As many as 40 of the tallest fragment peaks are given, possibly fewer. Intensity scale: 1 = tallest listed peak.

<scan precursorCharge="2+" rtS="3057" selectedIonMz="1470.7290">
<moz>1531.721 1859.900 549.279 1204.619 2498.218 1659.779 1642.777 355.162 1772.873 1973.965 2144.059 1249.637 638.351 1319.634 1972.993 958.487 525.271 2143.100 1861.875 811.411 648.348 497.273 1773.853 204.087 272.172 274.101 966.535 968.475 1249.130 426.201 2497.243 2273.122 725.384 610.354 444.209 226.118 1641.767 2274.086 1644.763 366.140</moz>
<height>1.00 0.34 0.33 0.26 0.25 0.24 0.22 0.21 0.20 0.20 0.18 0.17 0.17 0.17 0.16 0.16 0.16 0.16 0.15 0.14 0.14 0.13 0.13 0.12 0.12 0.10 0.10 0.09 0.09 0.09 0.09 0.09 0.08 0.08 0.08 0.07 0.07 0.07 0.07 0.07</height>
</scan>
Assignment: GDTVAPGAEGLLSLQPDDFVFYVGGYPR (confidence 99%)
Mods: none
Elemental formula: C135H198N32O42
Mass error: +3.2 ppm
Backbone bonds with an ion: 15 of 27
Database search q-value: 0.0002
Neutral mass: 2939.443 Da
Labelled peaks: 1531.721 [y13], 1859.900 [y16], 549.279 [y5], 1204.619 [y10], 1659.779 [y14], 1642.777 [y14-17], 355.162 [b4-18], 1772.873 [y15], 1249.637 [y23^2 isotope], 1319.634 [y11], 1972.993 [y17], 958.487 [y8], 525.271 [int. PGAEGL], 2143.100 [y19], 811.411 [y7], 648.348 [y6], 272.172 [y2], 274.101 [b3], 968.475 [b11], 1249.130 [y23^2], 426.201 [b5-18], 2497.243 [y23], 444.209 [b5], 226.118 [int. QP], 1641.767 [y14-18]

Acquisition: organism=Sus scrofa domesticus. Conditions of this sample: material: decellularized heart extracellular matrix hydrogel. Proteolysis was carried out with trypsin. Measured on Q Exactive HF (HCD).